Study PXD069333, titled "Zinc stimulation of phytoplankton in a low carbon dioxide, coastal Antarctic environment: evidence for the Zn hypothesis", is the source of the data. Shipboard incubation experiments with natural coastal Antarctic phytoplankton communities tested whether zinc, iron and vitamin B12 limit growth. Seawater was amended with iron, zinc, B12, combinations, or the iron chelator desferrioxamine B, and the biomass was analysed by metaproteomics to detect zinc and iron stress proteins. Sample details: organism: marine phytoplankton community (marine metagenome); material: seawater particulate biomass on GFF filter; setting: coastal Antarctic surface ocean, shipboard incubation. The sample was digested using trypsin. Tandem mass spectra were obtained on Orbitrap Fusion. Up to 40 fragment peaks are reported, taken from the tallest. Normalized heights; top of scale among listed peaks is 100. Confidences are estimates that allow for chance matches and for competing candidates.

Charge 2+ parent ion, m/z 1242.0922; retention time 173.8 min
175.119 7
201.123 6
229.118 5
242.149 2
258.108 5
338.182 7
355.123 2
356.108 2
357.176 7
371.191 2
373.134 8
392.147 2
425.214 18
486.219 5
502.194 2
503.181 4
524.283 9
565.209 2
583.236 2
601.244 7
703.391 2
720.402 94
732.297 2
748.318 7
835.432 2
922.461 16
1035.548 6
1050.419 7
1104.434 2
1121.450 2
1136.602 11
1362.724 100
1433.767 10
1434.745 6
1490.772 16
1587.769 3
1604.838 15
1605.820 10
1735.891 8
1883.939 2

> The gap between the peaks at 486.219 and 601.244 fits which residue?
Observed 115.025, residue mass 115.027, matched to aspartate (D).

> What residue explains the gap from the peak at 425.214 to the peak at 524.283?
The step is 99.069; valine (V) has residue mass 99.068 and matches it.

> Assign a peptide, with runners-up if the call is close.
DLQEDFMNGAP[+15.9949]ITISDPVVSYR
How sure: confident, 99%

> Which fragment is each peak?
y1 175.119; a2 201.123; b2 229.118; internal LQ 242.149; internal QE 258.108; y2 338.182; internal QED-H2O 355.123; b3 357.176; internal LQE 371.191; internal QED 373.134; internal EDF 392.147; y3 425.214; b4 486.219; y4 524.283; b5-H2O 583.236; b5 601.244; y6 720.402; b6 748.318; y7 835.432; y8 922.461; y9 1035.548; b9 1050.419; b10-NH3 1104.434; b10 1121.450; y10 1136.602; y12 1362.724; y13 1433.767; y14 1490.772; y15 1604.838